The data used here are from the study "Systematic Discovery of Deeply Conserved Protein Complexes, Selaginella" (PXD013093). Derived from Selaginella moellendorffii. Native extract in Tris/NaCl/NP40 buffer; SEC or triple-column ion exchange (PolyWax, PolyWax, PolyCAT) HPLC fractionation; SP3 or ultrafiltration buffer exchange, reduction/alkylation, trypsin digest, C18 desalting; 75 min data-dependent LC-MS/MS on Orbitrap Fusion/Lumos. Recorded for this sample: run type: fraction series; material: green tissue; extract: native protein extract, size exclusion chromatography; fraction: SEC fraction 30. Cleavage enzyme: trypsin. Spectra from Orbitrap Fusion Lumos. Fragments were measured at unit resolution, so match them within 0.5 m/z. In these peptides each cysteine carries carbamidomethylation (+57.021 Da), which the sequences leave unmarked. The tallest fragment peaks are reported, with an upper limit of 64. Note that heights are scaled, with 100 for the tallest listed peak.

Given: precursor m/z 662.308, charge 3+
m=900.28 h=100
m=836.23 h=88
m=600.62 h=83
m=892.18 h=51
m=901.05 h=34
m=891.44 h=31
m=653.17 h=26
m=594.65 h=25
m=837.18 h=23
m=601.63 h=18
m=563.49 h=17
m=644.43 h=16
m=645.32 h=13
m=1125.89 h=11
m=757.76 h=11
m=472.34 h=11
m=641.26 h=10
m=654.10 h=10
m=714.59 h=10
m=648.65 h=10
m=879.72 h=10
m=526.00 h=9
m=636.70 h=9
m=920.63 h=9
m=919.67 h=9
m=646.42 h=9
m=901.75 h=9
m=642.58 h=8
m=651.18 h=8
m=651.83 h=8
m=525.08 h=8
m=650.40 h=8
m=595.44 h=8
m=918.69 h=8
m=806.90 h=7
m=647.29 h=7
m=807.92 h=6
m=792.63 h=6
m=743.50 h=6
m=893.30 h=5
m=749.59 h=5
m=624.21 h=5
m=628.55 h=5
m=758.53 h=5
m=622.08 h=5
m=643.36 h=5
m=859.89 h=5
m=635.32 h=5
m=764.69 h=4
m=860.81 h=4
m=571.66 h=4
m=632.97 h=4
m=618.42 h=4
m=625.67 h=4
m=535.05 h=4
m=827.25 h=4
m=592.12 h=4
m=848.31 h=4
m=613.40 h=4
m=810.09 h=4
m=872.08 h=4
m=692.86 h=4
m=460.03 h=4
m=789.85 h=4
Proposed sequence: SVQGQDHWEGM(+15.99)LEPLDK (prob. 0.99)
Chemical formula: C85H129N23O30S; Monoisotopic mass: 1983.8996 Da; Explained intensity: 38%; Backbone bonds with an ion: 6 of 16; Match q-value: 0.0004; Precursor neutral mass: 1983.902 Da
Peak identities: 900.28 is y15^2, 836.23 is y14^2, 600.62 is y15^3, 757.76 is b13^2, 472.34 is y4, 714.59 is y6, 636.70 is b11^2, 918.69 is y8, 743.50 is y12^2, 460.03 is y8^2